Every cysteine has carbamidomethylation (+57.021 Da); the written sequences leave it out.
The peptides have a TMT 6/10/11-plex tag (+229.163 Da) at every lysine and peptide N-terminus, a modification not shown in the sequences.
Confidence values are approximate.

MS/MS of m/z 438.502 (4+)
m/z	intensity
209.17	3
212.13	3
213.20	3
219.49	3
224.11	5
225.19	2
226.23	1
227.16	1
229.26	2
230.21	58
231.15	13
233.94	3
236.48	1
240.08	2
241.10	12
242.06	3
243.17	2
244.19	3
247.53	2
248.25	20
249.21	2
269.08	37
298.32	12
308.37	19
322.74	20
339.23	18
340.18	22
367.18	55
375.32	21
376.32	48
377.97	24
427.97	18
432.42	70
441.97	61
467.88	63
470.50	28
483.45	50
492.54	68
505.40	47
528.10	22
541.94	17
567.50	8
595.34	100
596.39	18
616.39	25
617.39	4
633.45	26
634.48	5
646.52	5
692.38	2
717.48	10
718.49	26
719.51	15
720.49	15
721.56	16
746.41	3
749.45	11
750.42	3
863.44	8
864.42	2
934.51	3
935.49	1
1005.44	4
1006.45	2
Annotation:
376.32,y(1) +K
505.40,y(2) +E
633.45,y(3) +Q
746.41,y(4) +I
367.18,b(1) +H
595.34,b(3) +VE
298.32,b(3)(2+)
692.38,b(4) +P
749.45,b(5) +G
375.32,b(5)(2+)
863.44,b(6) +N
432.42,b(6)(2+)
934.51,b(7) +A
467.88,b(7)(2+)
1005.44,b(8) +A
616.39,y(3)-17
339.23,a(1)
567.50,a(3)
596.39,b(3)+i
617.39,y(3)-17+i
750.42,b(5)+i
864.42,b(6)+i
935.49,b(7)+i
1006.45,b(8)+i
Call: HVEPGNAAIQEK
Reliability: confident, 99%
Modified residues: only the fixed ones | Formula: C71[13C]8H129N19[15N]2O23 | Explained intensity: 47% | Cleavages seen: 10 of 11 | Protein: Hydroxyacylglutathione hydrolase, mitochondrial (Hagh, Q99KB8) | Stretches of unproven order: V2-E3

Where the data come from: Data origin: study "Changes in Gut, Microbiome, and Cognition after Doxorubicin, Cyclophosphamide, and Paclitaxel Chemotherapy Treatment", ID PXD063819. The sample analysed here came from Mus musculus. enzyme=trypsin. The spectra were recorded on Orbitrap Eclipse. Expect fragment mass errors of up to 0.5 m/z.